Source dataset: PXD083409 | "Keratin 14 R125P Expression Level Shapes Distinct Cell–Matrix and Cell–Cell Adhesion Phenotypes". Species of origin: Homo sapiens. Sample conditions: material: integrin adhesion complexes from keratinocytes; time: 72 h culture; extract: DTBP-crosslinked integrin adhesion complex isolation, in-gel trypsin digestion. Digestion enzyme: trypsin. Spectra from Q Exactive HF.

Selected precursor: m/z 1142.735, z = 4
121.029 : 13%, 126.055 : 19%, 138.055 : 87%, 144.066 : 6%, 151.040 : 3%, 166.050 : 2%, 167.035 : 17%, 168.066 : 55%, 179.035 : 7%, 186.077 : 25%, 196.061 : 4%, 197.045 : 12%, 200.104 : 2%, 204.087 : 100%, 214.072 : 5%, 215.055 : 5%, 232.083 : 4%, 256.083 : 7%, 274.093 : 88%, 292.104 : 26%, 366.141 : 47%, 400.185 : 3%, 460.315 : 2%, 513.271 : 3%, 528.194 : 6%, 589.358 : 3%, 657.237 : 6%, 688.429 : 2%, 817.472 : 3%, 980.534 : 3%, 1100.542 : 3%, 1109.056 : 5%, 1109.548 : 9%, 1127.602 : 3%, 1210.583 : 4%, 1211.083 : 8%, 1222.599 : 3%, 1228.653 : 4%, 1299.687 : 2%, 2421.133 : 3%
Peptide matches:
- AQEALSM[+15.9949]GNATFYEVESILK plus an N-glycan near 2351 Da; its composition is open 0.90
Neutral mass: 4566.911 Da
Fragment assignments: [(460.315, "y4+"), (589.358, "y5+"), (688.429, "y6+"), (817.472, "y7+"), (980.534, "y8+"), (1127.602, "y9+"), (1228.653, "y10+"), (1299.687, "y11+"), (200.104, "b2+"), (400.185, "b4+"), (513.271, "b5+"), (138.055, "oxonium HexNAc fragment"), (144.066, "oxonium HexNAc fragment"), (168.066, "oxonium HexNAc-2H2O"), (186.077, "oxonium HexNAc-H2O"), (204.087, "oxonium HexNAc"), (366.141, "oxonium HexHexNAc"), (528.194, "oxonium Hex2HexNAc"), (1109.056, "Y0++"), (1210.583, "Y1++"), (1109.548, "Y0++ 13C"), (1211.083, "Y1++ 13C")]